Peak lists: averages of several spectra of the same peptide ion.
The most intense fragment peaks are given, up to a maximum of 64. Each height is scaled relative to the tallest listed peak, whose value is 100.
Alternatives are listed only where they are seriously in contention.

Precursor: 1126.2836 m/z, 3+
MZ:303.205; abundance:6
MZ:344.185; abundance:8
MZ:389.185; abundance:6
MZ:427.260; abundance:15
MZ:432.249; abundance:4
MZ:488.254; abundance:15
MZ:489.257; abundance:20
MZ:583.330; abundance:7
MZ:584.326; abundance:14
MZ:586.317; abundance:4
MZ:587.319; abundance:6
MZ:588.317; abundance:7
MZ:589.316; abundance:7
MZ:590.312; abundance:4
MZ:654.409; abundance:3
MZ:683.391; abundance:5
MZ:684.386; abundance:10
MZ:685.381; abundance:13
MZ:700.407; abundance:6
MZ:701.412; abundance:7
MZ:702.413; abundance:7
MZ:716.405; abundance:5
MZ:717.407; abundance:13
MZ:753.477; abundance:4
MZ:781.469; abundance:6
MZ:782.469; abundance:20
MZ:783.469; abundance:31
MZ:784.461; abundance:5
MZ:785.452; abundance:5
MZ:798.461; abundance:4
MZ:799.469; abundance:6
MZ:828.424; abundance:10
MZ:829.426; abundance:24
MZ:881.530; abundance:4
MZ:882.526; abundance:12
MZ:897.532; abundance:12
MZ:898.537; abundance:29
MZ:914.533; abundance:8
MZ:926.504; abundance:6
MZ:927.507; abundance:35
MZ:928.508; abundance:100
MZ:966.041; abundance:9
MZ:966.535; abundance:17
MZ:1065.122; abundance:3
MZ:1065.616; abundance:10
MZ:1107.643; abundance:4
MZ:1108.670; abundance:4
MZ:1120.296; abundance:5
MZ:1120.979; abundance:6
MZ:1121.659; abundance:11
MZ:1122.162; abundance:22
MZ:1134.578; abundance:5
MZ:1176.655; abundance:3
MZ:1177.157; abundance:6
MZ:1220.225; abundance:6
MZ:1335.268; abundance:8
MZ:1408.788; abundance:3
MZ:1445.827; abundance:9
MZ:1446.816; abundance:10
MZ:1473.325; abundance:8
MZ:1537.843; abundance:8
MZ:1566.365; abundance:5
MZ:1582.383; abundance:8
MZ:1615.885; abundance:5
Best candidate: GRPIVN[Deamidated]LLPLEQDERITAILPVTEFEEGVK
Confidence: probable
Close rivals: -
PTMs: deamidation on N6; Monoisotopic mass: 3375.8290 Da; Intensity explained: 22%; Source protein: DNA gyrase subunit A (gyrA, P0AES4); Taxon: Escherichia coli; Residues whose order the peaks leave open: G1-R2, P3-D13, E14-T17, A18-I19, P21-V22, T23-E24
Annotation: 303.21 [y3]; 432.25 [y4]; 1134.58 [y10]; 716.41 [y13 2+]; 966.04 [y17 2+]; 1582.38 [y28 2+]; 1446.82 [b13]; 1065.62 [b19 2+]; 1122.16 [b20 2+]; 1220.23 [b22 2+]; 1335.27 [b24 2+]; 1408.79 [b25 2+]; 1473.33 [b26 2+]; 1537.84 [b27 2+]; 1566.37 [b28 2+]; 1615.89 [b29 2+]; 914.53 [b16-NH3 2+]; 1120.30 [parent-H2O 3+]; 966.54 [y17 2+ isotope]

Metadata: The specimen is from Escherichia coli. Fragmentation was carried out by HCD.